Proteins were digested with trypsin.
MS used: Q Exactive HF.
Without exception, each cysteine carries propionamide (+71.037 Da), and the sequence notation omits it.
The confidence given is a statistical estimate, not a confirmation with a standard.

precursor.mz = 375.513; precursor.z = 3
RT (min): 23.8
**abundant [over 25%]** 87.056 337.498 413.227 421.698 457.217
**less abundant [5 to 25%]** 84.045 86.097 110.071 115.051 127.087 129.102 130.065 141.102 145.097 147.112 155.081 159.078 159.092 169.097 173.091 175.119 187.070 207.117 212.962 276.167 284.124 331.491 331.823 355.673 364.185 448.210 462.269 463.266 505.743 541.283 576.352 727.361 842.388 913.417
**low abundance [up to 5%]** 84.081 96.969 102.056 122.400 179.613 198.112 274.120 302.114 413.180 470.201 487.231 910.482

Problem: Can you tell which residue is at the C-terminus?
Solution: It is arginine (R).

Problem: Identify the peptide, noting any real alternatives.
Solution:
  GGPADWQHTR 99%

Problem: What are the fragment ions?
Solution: 175.12: y1, 276.17: y2, 413.23: y3, 207.12: y3²⁺, 541.28: y4, 727.36: y5, 364.19: y5²⁺, 842.39: y6, 421.70: y6²⁺, 913.42: y7, 457.22: y7²⁺, 505.74: y8²⁺, 337.50: y8³⁺, 115.05: b2, 198.11: y3-H2O²⁺, 355.67: y5-NH3²⁺, 413.18: y6-NH3²⁺, 448.21: y7-H2O²⁺, 87.06: a2, 127.09: int. GP-CO, 141.10: int. PA-CO, 155.08: int. GP, 159.08: int. AD-CO, 169.10: int. PA, 187.07: int. AD, 274.12: int. DW-CO, 284.12: int. PAD, 302.11: int. DW, 470.20: int. PADW, 84.05: Q-NH3 immonium, 110.07: H immonium, 159.09: W immonium